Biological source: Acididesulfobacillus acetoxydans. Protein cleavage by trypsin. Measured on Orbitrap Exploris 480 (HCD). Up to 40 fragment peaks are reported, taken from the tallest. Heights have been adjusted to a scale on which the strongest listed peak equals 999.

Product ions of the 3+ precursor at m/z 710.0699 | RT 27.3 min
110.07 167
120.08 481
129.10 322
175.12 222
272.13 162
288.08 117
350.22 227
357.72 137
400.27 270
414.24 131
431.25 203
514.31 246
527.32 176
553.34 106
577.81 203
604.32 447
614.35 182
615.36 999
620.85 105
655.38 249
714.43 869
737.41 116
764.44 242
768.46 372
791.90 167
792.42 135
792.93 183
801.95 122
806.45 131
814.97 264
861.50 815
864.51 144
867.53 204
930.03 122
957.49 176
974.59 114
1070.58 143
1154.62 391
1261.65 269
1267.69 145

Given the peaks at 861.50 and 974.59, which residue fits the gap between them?
Measured gap 113.09 versus residue mass 113.08: a match to leucine or isoleucine (L/I).

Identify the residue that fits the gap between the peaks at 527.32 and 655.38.
The step is 128.06; glutamine (Q) has residue mass 128.06 and matches it.

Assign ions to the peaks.
175.12 [y1 +R] | 400.27 [y3 +PK] | 514.31 [y4 +N] | 615.36 [y5 +T] | 714.43 [y6 +V] | 357.72 [y6^2] | 861.50 [y7 +F] | 431.25 [y7^2] | 974.59 [y8 +L] | 1261.65 [y11 +GDD] | 737.41 [y13^2 +LV] | 414.24 [b4] | 527.32 [b5 +I] | 655.38 [b6 +Q] | 768.46 [b7 +L] | 867.53 [b8 +V] | 1154.62 [b11 +GDD] | 577.81 [b11^2] | 1267.69 [b12 +L] | 792.93 [y14-NH3^2] | 272.13 [int(VGD)] | 288.08 [int(GDD)] | 120.08 [imm(F)]

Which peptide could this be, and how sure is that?
LGDKIQLVGDDLFVTNPKR (confident, 99%)

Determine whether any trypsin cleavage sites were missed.
Count: 2. Location: after K4 and K18.

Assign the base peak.
m/z 615.36 is labelled y5, which refers to the last 5 residues (TNPKR), charge 1+.